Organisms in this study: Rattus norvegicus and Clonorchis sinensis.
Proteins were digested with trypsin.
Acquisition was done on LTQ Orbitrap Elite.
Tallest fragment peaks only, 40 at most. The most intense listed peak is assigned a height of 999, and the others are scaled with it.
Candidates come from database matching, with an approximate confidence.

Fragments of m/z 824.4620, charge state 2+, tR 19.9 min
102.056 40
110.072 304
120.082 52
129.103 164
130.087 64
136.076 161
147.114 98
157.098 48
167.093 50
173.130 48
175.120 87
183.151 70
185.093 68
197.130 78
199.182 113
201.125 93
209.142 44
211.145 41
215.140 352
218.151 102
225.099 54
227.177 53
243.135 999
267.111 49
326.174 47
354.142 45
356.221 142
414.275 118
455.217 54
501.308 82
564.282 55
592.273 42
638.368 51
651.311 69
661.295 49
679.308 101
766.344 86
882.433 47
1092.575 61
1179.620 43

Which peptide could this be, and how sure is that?
IELISPIDEHSPVAK
Certainty: 0.99

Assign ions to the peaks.
* 102.06 = immonium E
* 110.07 = immonium H
* 129.10 = y_1-H2O
* 130.09 = y_1-NH3
* 147.11 = y_1
* 157.10 = SP-CO internal
* 183.15 = PI-CO internal
* 185.09 = SP internal
* 197.13 = PV internal
* 199.18 = LI-CO internal
* 201.13 = y_2-NH3
* 211.15 = PI internal
* 215.14 = a_2
* 218.15 = y_2
* 225.10 = HS internal
* 227.18 = LI internal
* 243.14 = b_2
* 267.11 = EH internal
* 326.17 = PID internal
* 354.14 = EHS internal
* 356.22 = b_3
* 414.28 = y_4
* 455.22 = PIDE internal
* 501.31 = y_5
* 592.27 = PIDEH internal
* 638.37 = y_6
* 679.31 = PIDEHS internal
* 882.43 = y_8
* 1092.58 = y_10
* 1179.62 = y_11

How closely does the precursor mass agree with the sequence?
Since the calculated m/z is 824.4512, the error works out to +13.0 ppm.